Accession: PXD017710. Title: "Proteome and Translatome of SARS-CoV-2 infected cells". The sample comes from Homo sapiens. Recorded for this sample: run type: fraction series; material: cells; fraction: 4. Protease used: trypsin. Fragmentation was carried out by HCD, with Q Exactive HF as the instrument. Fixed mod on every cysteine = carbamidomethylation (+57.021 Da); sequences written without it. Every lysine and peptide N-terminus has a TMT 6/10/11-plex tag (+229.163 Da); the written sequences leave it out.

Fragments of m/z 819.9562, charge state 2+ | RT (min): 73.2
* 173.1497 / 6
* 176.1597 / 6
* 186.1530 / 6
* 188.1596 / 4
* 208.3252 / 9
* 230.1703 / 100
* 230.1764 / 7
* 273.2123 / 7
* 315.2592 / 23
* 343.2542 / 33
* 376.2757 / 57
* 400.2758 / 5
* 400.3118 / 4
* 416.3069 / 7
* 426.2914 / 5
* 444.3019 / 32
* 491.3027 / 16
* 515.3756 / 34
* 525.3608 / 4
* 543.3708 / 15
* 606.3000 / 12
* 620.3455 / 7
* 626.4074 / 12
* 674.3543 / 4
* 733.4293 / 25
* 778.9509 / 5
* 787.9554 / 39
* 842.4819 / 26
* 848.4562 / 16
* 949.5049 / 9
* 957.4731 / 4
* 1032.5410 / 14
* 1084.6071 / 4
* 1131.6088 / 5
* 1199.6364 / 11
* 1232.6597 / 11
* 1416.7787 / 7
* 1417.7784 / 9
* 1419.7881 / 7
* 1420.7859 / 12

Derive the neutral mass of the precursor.
That works out to 1637.898 Da: (m/z − 1.00728) × 2.

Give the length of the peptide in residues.
Number of residues: 10.

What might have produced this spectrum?
LTVM(ox)TDLEDK [very strong, 99%]

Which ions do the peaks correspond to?
  230.1703 whole tag
  376.2757 y1
  787.9554 parent-CH4SO++
  515.3756 a3
  343.2542 b1
  444.3019 b2
  842.4819 b6-CH4SO
  733.4293 y4
  315.2592 a1
  491.3027 y2
  848.4562 y5
  543.3708 b3
  1032.5410 y7-CH4SO
  626.4074 b4-CH4SO
  1232.6597 y9-CH4SO
  1199.6364 b9-CH4SO
  949.5049 y6
  416.3069 a2
  620.3455 y3
  1131.6088 y8-CH4SO
  426.2914 b2-H2O
  525.3608 b3-H2O
  1084.6071 b8-CH4SO

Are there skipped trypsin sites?
No, none.

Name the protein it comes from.
Vesicular integral-membrane protein VIP36 (LMAN2, Q12907), residues 224 to 233.

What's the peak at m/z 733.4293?
At m/z 733.4293: y4, corresponding to the last 4 residues (LEDK), charge 1+.

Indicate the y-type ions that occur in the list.
y1, y2, y3, y4, y5 and y6.